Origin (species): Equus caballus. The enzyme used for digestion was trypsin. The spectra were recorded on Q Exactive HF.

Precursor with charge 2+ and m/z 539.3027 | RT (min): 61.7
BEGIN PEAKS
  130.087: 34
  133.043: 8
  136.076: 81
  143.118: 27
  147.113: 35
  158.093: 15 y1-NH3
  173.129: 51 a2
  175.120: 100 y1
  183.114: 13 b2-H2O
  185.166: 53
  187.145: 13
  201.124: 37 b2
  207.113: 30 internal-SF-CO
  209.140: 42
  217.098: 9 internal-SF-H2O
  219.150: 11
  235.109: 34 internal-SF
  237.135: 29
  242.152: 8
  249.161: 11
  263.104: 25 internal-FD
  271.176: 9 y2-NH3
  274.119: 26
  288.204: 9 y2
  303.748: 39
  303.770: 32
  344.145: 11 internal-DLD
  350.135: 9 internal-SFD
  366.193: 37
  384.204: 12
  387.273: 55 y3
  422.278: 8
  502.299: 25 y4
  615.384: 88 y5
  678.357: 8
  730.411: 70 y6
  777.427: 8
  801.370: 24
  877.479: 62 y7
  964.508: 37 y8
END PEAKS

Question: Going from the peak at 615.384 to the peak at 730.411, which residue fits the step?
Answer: The gap amounts to 115.027; the matching residue is aspartate (D) at residue mass 115.027.

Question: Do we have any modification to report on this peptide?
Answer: No.

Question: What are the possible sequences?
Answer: LSFDLDVIR
Confidence in the match: very strong

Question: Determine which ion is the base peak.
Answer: It is y1 at m/z 175.120: the last residue (R), charge 1+.

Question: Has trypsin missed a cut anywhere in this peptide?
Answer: None.